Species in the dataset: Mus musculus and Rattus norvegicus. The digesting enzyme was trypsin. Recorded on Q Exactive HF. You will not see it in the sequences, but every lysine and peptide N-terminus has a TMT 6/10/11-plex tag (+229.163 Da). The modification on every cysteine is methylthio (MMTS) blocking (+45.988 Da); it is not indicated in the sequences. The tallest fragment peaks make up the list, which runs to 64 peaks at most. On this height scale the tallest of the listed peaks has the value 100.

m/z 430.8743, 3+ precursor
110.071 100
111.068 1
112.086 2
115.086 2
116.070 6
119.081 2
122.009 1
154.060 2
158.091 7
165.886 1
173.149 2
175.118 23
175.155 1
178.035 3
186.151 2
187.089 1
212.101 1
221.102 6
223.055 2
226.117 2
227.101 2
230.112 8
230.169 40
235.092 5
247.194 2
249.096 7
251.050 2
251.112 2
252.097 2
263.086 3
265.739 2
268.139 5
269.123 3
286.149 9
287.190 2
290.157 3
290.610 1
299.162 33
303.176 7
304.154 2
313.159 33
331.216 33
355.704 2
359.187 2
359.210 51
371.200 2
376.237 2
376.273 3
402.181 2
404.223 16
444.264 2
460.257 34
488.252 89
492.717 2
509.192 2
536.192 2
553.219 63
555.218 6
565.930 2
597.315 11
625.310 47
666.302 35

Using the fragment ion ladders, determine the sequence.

Precursor record: m/z 430.8743 | charge 3+ | neutral mass 1289.601 Da.

We read the y series from the C-terminus, starting from water plus a proton (19.018):
y1 175.118: +156.100 = R
y2 303.176: +128.058 = Q
y3 404.223: +101.047 = T
y4 553.219: +148.996 = C(+45.99)
y5 666.302: +113.083 = L/I
From the final y ion to the full peptide (MH+): 624.31 = an unread stretch

The b ladder begins at 1.007 (a proton) and is read from the N-terminus:
b1 359.210: +358.203 = E with the terminal +229.16
b2 488.252: +129.042 = E
b3 625.310: +137.058 = H

Answer: the peptide is EEHLCTQR, with calculated mass 1289.606 Da. Caveat: nothing in these steps tells L from I.

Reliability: 99%
What each peak is: 110.071 imm. H | 112.086 imm. R-NH3 | 158.091 y1-NH3 | 175.118 y1 | 212.101 int. TQ-H2O | 223.055 int. CT-CO | 230.112 int. TQ | 230.169 whole tag | 235.092 int. LC-CO | 251.050 int. CT | 263.086 int. LC | 286.149 y2-NH3 | 303.176 y2 | 304.154 b3-H2O++ | 313.159 b3++ | 331.216 a1 | 359.210 b1 | 402.181 y6++ | 404.223 y3 | 460.257 a2 | 488.252 b2 | 536.192 y4-NH3 | 553.219 y4 | 597.315 a3 | 625.310 b3 | 666.302 y5